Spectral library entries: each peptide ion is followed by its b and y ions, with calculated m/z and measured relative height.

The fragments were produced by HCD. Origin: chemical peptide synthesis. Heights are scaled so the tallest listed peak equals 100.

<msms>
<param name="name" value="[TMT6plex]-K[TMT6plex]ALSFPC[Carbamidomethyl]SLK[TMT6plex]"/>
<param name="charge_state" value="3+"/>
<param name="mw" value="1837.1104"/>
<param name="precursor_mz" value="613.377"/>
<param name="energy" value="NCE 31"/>
<ions>
  <p mz="294.2177" intensity="3" ann="b1^2+"/>
  <p mz="329.7362" intensity="8" ann="b2^2+"/>
  <p mz="368.7149" intensity="3" ann="y4^2+"/>
  <p mz="376.2757" intensity="17" ann="y1"/>
  <p mz="386.2783" intensity="27" ann="b3^2+"/>
  <p mz="417.2413" intensity="70" ann="y5^2+"/>
  <p mz="429.7943" intensity="48" ann="b4^2+"/>
  <p mz="490.7755" intensity="10" ann="y6^2+"/>
  <p mz="503.3285" intensity="100" ann="b5^2+"/>
  <p mz="551.8549" intensity="5" ann="b6^2+"/>
  <p mz="576.3918" intensity="26" ann="y3"/>
  <p mz="587.4281" intensity="3" ann="b1"/>
  <p mz="631.8702" intensity="15" ann="b7^2+"/>
  <p mz="658.4652" intensity="2" ann="b2"/>
  <p mz="675.3862" intensity="11" ann="b8^2+"/>
  <p mz="731.9282" intensity="6" ann="b9^2+"/>
  <p mz="736.4225" intensity="23" ann="y4"/>
  <p mz="771.5493" intensity="5" ann="b3"/>
  <p mz="833.4752" intensity="87" ann="y5"/>
  <p mz="858.5813" intensity="17" ann="b4"/>
  <p mz="980.5436" intensity="9" ann="y6"/>
  <p mz="1005.6497" intensity="29" ann="b5"/>
  <p mz="1067.5757" intensity="12" ann="y7"/>
  <p mz="1251.6969" intensity="2" ann="y9"/>
</ions>
</msms>

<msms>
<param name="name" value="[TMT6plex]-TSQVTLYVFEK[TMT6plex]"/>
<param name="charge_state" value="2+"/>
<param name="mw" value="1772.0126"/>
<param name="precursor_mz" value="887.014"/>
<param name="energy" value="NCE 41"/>
<ions>
  <p mz="331.2179" intensity="58" ann="b1"/>
  <p mz="376.2757" intensity="74" ann="y1"/>
  <p mz="418.2499" intensity="39" ann="b2"/>
  <p mz="505.3183" intensity="31" ann="y2"/>
  <p mz="546.3085" intensity="100" ann="b3"/>
  <p mz="645.3769" intensity="48" ann="b4"/>
  <p mz="652.3867" intensity="38" ann="y3"/>
  <p mz="746.4246" intensity="61" ann="b5"/>
  <p mz="751.4551" intensity="19" ann="y4"/>
  <p mz="859.5087" intensity="36" ann="b6"/>
  <p mz="914.5185" intensity="12" ann="y5"/>
  <p mz="1022.5720" intensity="18" ann="b7"/>
  <p mz="1027.6025" intensity="4" ann="y6"/>
  <p mz="1121.6404" intensity="4" ann="b8"/>
  <p mz="1128.6503" intensity="4" ann="y7"/>
</ions>
</msms>

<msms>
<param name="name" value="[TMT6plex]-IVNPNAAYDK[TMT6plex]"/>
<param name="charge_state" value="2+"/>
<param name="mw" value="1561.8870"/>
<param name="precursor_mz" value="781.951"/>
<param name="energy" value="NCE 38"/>
<ions>
  <p mz="343.2543" intensity="100" ann="b1"/>
  <p mz="376.2757" intensity="96" ann="y1"/>
  <p mz="442.3227" intensity="60" ann="b2"/>
  <p mz="491.3027" intensity="24" ann="y2"/>
  <p mz="556.3656" intensity="59" ann="b3"/>
  <p mz="653.4184" intensity="4" ann="b4"/>
  <p mz="654.3660" intensity="27" ann="y3"/>
  <p mz="725.4031" intensity="21" ann="y4"/>
  <p mz="767.4613" intensity="11" ann="b5"/>
  <p mz="796.4402" intensity="18" ann="y5"/>
  <p mz="838.4984" intensity="10" ann="b6"/>
  <p mz="909.5355" intensity="9" ann="b7"/>
  <p mz="910.4832" intensity="11" ann="y6"/>
  <p mz="1007.5359" intensity="41" ann="y7"/>
  <p mz="1072.5989" intensity="3" ann="b8"/>
  <p mz="1121.5789" intensity="14" ann="y8"/>
  <p mz="1187.6259" intensity="8" ann="b9"/>
  <p mz="1220.6472" intensity="10" ann="y9"/>
</ions>
</msms>

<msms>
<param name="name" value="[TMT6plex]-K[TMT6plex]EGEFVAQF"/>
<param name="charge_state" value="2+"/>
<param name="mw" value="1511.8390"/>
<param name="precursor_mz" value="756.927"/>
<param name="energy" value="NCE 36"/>
<ions>
  <p mz="166.0863" intensity="6" ann="y1"/>
  <p mz="294.1448" intensity="4" ann="y2"/>
  <p mz="451.7710" intensity="72" ann="b4^2+"/>
  <p mz="525.3052" intensity="100" ann="b5^2+"/>
  <p mz="574.8394" intensity="74" ann="b6^2+"/>
  <p mz="587.4281" intensity="8" ann="b1"/>
  <p mz="610.3580" intensity="48" ann="b7^2+"/>
  <p mz="674.3873" intensity="17" ann="b8^2+"/>
  <p mz="716.4707" intensity="6" ann="b2"/>
  <p mz="773.4922" intensity="4" ann="b3"/>
  <p mz="902.5347" intensity="28" ann="b4"/>
  <p mz="1049.6031" intensity="32" ann="b5"/>
  <p mz="1148.6716" intensity="17" ann="b6"/>
  <p mz="1219.7087" intensity="12" ann="b7"/>
</ions>
</msms>

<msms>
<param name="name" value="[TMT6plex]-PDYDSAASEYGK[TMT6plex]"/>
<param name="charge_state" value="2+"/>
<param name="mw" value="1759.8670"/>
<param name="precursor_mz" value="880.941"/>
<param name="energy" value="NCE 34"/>
<ions>
  <p mz="376.2757" intensity="22" ann="y1"/>
  <p mz="433.2972" intensity="38" ann="y2"/>
  <p mz="442.2499" intensity="100" ann="b2"/>
  <p mz="596.3605" intensity="43" ann="y3"/>
  <p mz="605.3132" intensity="14" ann="b3"/>
  <p mz="720.3402" intensity="80" ann="b4"/>
  <p mz="725.4031" intensity="12" ann="y4"/>
  <p mz="807.3722" intensity="14" ann="b5"/>
  <p mz="812.4351" intensity="24" ann="y5"/>
  <p mz="878.4093" intensity="19" ann="b6"/>
  <p mz="883.4723" intensity="25" ann="y6"/>
  <p mz="949.4465" intensity="18" ann="b7"/>
  <p mz="954.5094" intensity="12" ann="y7"/>
  <p mz="1036.4785" intensity="9" ann="b8"/>
  <p mz="1041.5414" intensity="46" ann="y8"/>
  <p mz="1156.5684" intensity="9" ann="y9"/>
  <p mz="1165.5211" intensity="17" ann="b9"/>
  <p mz="1319.6317" intensity="21" ann="y10"/>
  <p mz="1328.5844" intensity="6" ann="b10"/>
  <p mz="1385.6058" intensity="4" ann="b11"/>
  <p mz="1434.6586" intensity="2" ann="y11"/>
</ions>
</msms>

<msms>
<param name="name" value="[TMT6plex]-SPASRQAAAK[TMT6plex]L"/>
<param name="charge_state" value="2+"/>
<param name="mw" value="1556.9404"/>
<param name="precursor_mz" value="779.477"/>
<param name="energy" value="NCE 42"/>
<ions>
  <p mz="317.2022" intensity="100" ann="b1"/>
  <p mz="485.2921" intensity="22" ann="b3"/>
  <p mz="489.3598" intensity="33" ann="y2"/>
  <p mz="493.8191" intensity="11" ann="y7^2+"/>
  <p mz="560.3969" intensity="34" ann="y3"/>
  <p mz="621.3800" intensity="40" ann="y10^2+"/>
  <p mz="631.4340" intensity="26" ann="y4"/>
  <p mz="702.4711" intensity="18" ann="y5"/>
  <p mz="713.9302" intensity="38" ann="b10^2+"/>
  <p mz="728.4252" intensity="25" ann="b5"/>
  <p mz="830.5297" intensity="21" ann="y6"/>
  <p mz="1069.5952" intensity="24" ann="b9"/>
  <p mz="1241.7527" intensity="51" ann="y10"/>
</ions>
</msms>